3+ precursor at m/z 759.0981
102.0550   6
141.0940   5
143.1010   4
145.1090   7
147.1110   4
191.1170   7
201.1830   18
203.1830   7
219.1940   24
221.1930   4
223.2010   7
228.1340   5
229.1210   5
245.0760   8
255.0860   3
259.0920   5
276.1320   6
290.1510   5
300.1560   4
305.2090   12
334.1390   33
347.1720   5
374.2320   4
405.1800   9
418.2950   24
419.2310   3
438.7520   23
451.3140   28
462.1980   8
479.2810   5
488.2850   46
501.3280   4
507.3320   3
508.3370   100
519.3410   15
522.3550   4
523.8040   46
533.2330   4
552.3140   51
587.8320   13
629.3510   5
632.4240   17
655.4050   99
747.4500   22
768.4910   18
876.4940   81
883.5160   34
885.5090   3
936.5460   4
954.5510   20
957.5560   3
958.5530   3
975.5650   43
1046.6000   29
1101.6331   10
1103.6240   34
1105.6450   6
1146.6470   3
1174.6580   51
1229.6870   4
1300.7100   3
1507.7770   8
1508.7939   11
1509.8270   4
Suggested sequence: (+304.21)-LTIDEVAGAFADLFGK(+304.21) 0.99
Modifications: an iTRAQ 8-plex tag on the N-terminus and an iTRAQ 8-plex tag on K16 | Chemical formula: C91[13C]14H167N23[15N]2O30 | Calculated mass: 2274.2721 Da | Precursor mass error: +0.2 ppm | Intensity explained: 68% | Species: Phaeodactylum tricornutum | Order not fixed by the main ion series: none
Peaks accounted for: 508.3370 (y(2)), 655.4050 (y(3)), 876.4940 (b(5)), 1174.6580 (b(9)), 975.5650 (b(6)), 883.5160 (y(5)), 1103.6240 (b(8)), 334.1390 (internal FAD), 1046.6000 (b(7)), 451.3140 (y(1)), 418.2950 (b(1)), 747.4500 (b(4)), 954.5510 (y(6)), 768.4910 (y(4)), 632.4240 (b(3)), 519.3410 (b(2)), 305.2090 (intact tag), 1101.6331 (y(7)), 245.0760 (internal DE), 1507.7770 (b(12)), 276.1320 (internal GAF), 102.0550 (imm(E)), 290.1510 (internal AFA), 347.1720 (internal AGAF), 228.1340 (internal VAG), 300.1560 (internal EVA), 1229.6870 (y(9)), 501.3280 (b(2)-H2O), 936.5460 (y(6)-H2O), 958.5530 (b(6)-H2O isotope), 1300.7100 (y(10)), 957.5560 (b(6)-H2O)

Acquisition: Organism(s): Phaeodactylum tricornutum. Sample conditions: material: cells. Protease for the digest: trypsin. Instrument used: LTQ Orbitrap Velos.